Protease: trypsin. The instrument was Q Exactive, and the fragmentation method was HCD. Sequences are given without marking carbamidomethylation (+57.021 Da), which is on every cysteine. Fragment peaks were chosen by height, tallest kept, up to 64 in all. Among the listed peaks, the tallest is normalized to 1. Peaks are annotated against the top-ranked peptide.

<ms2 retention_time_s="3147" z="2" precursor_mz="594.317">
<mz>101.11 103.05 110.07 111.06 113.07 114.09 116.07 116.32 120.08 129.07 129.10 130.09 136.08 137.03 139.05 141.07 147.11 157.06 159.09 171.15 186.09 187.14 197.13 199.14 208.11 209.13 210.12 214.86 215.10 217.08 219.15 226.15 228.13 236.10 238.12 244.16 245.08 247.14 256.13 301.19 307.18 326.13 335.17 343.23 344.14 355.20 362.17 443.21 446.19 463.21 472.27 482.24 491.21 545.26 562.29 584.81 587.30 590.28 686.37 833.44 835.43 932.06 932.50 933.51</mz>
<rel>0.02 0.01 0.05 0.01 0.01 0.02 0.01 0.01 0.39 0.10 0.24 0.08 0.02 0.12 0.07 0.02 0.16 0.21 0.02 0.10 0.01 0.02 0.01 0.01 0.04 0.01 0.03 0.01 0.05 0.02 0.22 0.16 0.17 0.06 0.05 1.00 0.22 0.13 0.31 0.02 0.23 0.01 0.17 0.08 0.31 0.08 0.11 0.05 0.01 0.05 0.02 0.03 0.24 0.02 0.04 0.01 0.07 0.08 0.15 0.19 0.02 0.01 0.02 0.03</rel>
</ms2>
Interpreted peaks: 101.11 = imm. K | 120.08 = imm. F | 129.07 = a2 | 129.10 = y1-H2O | 130.09 = y1-NH3 | 139.05 = b2-H2O | 147.11 = y1 | 157.06 = b2 | 171.15 = int VV-CO | 197.13 = int VP | 199.14 = int VV | 215.10 = int VD | 217.08 = int DE-CO | 219.15 = int VF-CO | 226.15 = y2-H2O | 228.13 = a3 | 238.12 = b3-H2O | 244.16 = y2 | 245.08 = int DE | 247.14 = int VF | 256.13 = b3 | 326.13 = int VDE-H2O | 343.23 = y3 | 344.14 = int VDE | 355.20 = b4 | 362.17 = int FVD | 443.21 = int VDEV | 472.27 = y4 | 491.21 = int FVDE | 587.30 = y5 | 686.37 = y6 | 833.44 = y7 | 932.50 = y8 | 933.51 = y8 13C
Peptide call: [+42.0106]-GGVVFVDEVPK
Reliability: fair